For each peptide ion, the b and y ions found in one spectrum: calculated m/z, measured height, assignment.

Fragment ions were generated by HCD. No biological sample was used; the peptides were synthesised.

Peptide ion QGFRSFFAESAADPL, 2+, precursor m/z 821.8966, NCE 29
132.102 [0.01] "y1"
229.155 [1.00] "y2"
344.182 [0.13] "y3"
471.235 [0.02] "b8++"
535.756 [0.05] "b9++"
579.272 [0.04] "b10++"
614.791 [0.02] "b11++"
707.823 [0.01] "b13++"
723.357 [0.03] "b6"
870.426 [0.05] "b7"
941.463 [0.07] "b8"
1070.505 [0.09] "b9"
1157.537 [0.03] "b10"
1228.575 [0.05] "b11"
1299.612 [0.12] "b12"
1414.639 [0.62] "b13"

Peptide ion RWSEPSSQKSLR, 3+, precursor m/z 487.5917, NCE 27
175.119 [0.11] "y1"
252.169 [0.06] "y4++"
280.135 [0.02] "b4++"
288.203 [0.04] "y2"
316.198 [0.04] "y5++"
328.661 [0.03] "b5++"
343.188 [0.03] "b2"
359.714 [0.17] "y6++"
372.177 [0.06] "b6++"
375.235 [0.37] "y3"
403.230 [0.03] "y7++"
430.220 [0.08] "b3"
451.756 [0.73] "y8++"
503.330 [0.41] "y4"
559.262 [1.00] "b4"
559.794 [0.02] "y10++"
587.286 [0.03] "b10++"
631.389 [0.19] "y5"
643.828 [0.02] "b11++"
652.833 [0.05] "y11++"
656.315 [0.02] "b5"
718.421 [0.20] "y6"
743.347 [0.16] "b6"
805.453 [0.10] "y7"
830.379 [0.11] "b7"
902.505 [0.05] "y8"
958.438 [0.10] "b8"

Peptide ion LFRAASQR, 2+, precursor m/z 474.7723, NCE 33
175.119 [1.00] "y1"
417.261 [0.08] "b3"
461.247 [0.15] "y4"
488.298 [0.31] "b4"
532.284 [0.23] "y5"
559.335 [0.54] "b5"
646.367 [0.46] "b6"
774.426 [0.38] "b7"

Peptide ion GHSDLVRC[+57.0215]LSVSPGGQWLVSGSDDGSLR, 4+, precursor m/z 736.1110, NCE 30
175.119 [0.04] "y1"
195.088 [0.12] "b2"
432.257 [0.24] "y4"
519.761 [0.02] "b9++"
547.283 [0.12] "y5"
563.277 [0.08] "b10++"
612.811 [0.08] "b11++"
612.965 [0.18] "b17+++"
650.660 [0.02] "b18+++"
656.327 [0.27] "b12++"
662.310 [0.11] "y6"
704.854 [0.03] "b13++"
733.364 [0.08] "b14++"
749.342 [0.15] "y7"
761.875 [0.04] "b15++"
806.364 [0.42] "y8"
825.904 [0.81] "b16++"
893.396 [1.00] "y9"
918.944 [0.29] "b17++"
975.486 [0.18] "b18++"
992.464 [0.58] "y10"
1038.515 [0.07] "b9"
1105.548 [0.12] "y11"
1224.615 [0.19] "b11"
1311.647 [0.21] "b12"

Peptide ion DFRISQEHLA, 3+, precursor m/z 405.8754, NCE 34
203.139 [0.31] "y2"
210.106 [0.15] "b3++"
263.103 [0.08] "b2"
310.164 [0.02] "b5++"
340.198 [0.34] "y3"
419.204 [1.00] "b3"
469.241 [0.29] "y4"
477.262 [0.19] "y8++"
507.244 [0.03] "b8++"
532.288 [0.18] "b4"
550.796 [0.08] "y9++"
597.299 [0.22] "y5"
619.320 [0.10] "b5"
684.331 [0.12] "y6"
747.378 [0.05] "b6"
876.421 [0.11] "b7"

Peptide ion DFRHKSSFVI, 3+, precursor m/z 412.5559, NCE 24
132.102 [0.34] "y1"
231.170 [0.03] "y2"
419.204 [0.02] "b3"
503.249 [0.48] "b8++"
552.783 [1.00] "b9++"
556.263 [0.04] "b4"
684.358 [0.01] "b5"

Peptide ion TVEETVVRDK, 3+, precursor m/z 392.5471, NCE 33
147.113 [1.00] "y1"
201.123 [0.38] "b2"
262.140 [0.22] "y2"
308.692 [0.11] "y5++"
359.216 [0.05] "y6++"
418.241 [0.33] "y3"
423.738 [0.07] "y7++"
517.309 [0.88] "y4"
616.378 [0.45] "y5"
717.425 [0.79] "y6"
846.468 [0.24] "y7"
975.511 [0.07] "y8"

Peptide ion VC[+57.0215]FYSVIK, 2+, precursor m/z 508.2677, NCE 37
147.113 [0.73] "y1"
260.106 [0.80] "b2"
260.197 [1.00] "y2"
359.265 [0.31] "y3"
407.175 [0.10] "b3"
446.297 [0.84] "y4"
458.733 [0.06] "y7++"
609.361 [0.86] "y5"
657.270 [0.06] "b5"
756.429 [0.98] "y6"
916.460 [0.60] "y7"

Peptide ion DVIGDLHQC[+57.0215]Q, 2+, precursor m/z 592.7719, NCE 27
147.076 [0.12] "y1"
215.103 [0.59] "b2"
307.107 [0.05] "y2"
328.187 [0.08] "b3"
385.208 [0.02] "b4"
429.182 [0.01] "y7++"
435.166 [0.06] "y3"
485.724 [0.56] "y8++"
500.235 [0.02] "b5"
572.225 [0.13] "y4"
685.309 [0.18] "y5"
750.378 [0.02] "b7"
800.336 [0.13] "y6"
857.357 [1.00] "y7"
878.437 [0.03] "b8"
970.441 [0.54] "y8"
1038.467 [0.05] "b9"

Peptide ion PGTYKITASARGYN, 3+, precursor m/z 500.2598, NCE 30
133.061 [0.30] "y1"
155.081 [0.16] "b2"
256.129 [0.14] "b3"
274.147 [0.07] "b5++"
330.689 [0.23] "b6++"
381.213 [0.11] "b7++"
416.732 [0.08] "b8++"
419.193 [0.19] "b4"
420.204 [0.06] "y8++"
509.247 [0.05] "y4"
540.793 [0.11] "y10++"
547.287 [0.40] "b5"
580.284 [0.20] "y5"
602.328 [0.04] "b12++"
622.325 [0.07] "y11++"
660.372 [0.08] "b6"
667.316 [0.80] "y6"
672.849 [0.13] "y12++"
683.859 [0.16] "b13++"
701.360 [0.84] "y13++"
738.353 [0.73] "y7"
839.401 [1.00] "y8"
952.485 [0.27] "y9"
1080.580 [0.05] "y10"

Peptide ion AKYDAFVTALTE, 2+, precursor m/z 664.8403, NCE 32
148.060 [0.37] "y1"
200.139 [0.13] "b2"
249.108 [1.00] "y2"
362.192 [0.05] "y3"
363.203 [0.05] "b3"
448.729 [0.04] "b8++"
478.230 [0.08] "b4"
484.248 [0.02] "b9++"
534.277 [0.03] "y5"
549.267 [0.08] "b5"
591.314 [0.04] "b11++"
633.345 [0.02] "y6"
696.335 [0.17] "b6"
795.404 [0.20] "b7"
896.451 [0.15] "b8"
967.488 [0.42] "b9"
1080.572 [0.21] "b10"
1181.620 [0.03] "b11"